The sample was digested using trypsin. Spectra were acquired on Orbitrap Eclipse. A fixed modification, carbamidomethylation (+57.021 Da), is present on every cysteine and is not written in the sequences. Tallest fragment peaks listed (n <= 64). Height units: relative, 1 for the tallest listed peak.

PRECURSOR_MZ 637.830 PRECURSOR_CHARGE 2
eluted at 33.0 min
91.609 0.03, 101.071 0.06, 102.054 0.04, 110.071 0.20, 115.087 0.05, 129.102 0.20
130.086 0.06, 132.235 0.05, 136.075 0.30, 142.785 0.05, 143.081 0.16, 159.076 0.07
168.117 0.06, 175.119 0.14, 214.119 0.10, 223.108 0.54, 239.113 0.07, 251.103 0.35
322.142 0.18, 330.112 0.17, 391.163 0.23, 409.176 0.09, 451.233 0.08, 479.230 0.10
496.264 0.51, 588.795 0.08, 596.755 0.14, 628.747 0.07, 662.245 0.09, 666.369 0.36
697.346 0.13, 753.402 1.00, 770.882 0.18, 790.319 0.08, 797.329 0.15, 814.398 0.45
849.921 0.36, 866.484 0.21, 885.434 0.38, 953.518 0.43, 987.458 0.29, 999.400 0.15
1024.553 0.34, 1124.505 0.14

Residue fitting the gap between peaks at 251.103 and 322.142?
The observed gap, 71.039, agrees with the residue mass of alanine (A), 71.037.

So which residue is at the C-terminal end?
That is arginine (R).

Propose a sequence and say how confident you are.
SYASISGIPSHR
Confidence: firm

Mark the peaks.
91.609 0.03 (?), 101.071 0.06 (?), 102.054 0.04 (?), 110.071 0.20 (imm(H)), 115.087 0.05 (?), 129.102 0.20 (?)
130.086 0.06 (?), 132.235 0.05 (?), 136.075 0.30 (imm(Y)), 142.785 0.05 (?), 143.081 0.16 (?), 159.076 0.07 (int. AS)
168.117 0.06 (?), 175.119 0.14 (y1), 214.119 0.10 (?), 223.108 0.54 (a2), 239.113 0.07 (?), 251.103 0.35 (b2)
322.142 0.18 (b3), 330.112 0.17 (?), 391.163 0.23 (b4-18), 409.176 0.09 (b4), 451.233 0.08 (?), 479.230 0.10 (?)
496.264 0.51 (y4), 588.795 0.08 (?), 596.755 0.14 (?), 628.747 0.07 (?), 662.245 0.09 (?), 666.369 0.36 (y6)
697.346 0.13 (?), 753.402 1.00 (y7), 770.882 0.18 (?), 790.319 0.08 (?), 797.329 0.15 (?), 814.398 0.45 (?)
849.921 0.36 (?), 866.484 0.21 (y8), 885.434 0.38 (?), 953.518 0.43 (y9), 987.458 0.29 (?), 999.400 0.15 (?)
1024.553 0.34 (y10), 1124.505 0.14 (?)